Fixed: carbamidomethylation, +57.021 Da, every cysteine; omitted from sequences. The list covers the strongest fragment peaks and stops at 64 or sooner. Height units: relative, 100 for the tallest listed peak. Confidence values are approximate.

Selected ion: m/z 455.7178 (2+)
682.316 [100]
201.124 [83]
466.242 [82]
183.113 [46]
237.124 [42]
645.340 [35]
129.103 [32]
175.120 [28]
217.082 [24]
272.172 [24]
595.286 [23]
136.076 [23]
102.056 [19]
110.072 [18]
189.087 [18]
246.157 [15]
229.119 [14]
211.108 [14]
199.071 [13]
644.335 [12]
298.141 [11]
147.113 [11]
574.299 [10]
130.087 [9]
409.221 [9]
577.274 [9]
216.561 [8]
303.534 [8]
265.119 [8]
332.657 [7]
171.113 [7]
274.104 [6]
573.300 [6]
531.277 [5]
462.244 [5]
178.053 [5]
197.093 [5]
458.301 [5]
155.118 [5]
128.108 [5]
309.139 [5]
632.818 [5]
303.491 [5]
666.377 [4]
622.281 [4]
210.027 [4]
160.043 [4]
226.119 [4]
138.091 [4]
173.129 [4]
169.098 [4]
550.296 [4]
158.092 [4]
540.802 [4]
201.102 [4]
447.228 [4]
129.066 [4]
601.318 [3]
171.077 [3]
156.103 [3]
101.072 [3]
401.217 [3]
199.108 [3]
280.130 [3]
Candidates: {"EVSEGYAR": 0.99}
Elemental formula: C38H59N11O15
Monoisotopic mass: 909.4192 Da
Precursor error: +2.0 ppm
Matched intensity: 55%
Measured neutral mass: 909.421 Da
Order taken from the database: E1-V2
Peaks accounted for:
y6: 682.32
a2: 201.12
y4: 466.24
y1: 175.12
int. SE: 217.08
y5: 595.29
Y immonium: 136.08
a1: 102.06
int. SE-CO: 189.09
y2: 246.16
b2: 229.12
b2-H2O: 211.11
int. SE-H2O: 199.07
y3: 409.22
y5-H2O: 577.27
y6-H2O++: 332.66
int. SEG: 274.10
y1-NH3: 158.09

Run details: Biological source: Cohnella sp. Sample conditions: strain: 56 VKM B-36720; genome: JAZDQE000000000; material: culture supernatant (secretome); extract: in-gel tryptic digest. The proteins underwent trypsin digestion. Fragment spectra were generated by HCD and measured on Q Exactive HF.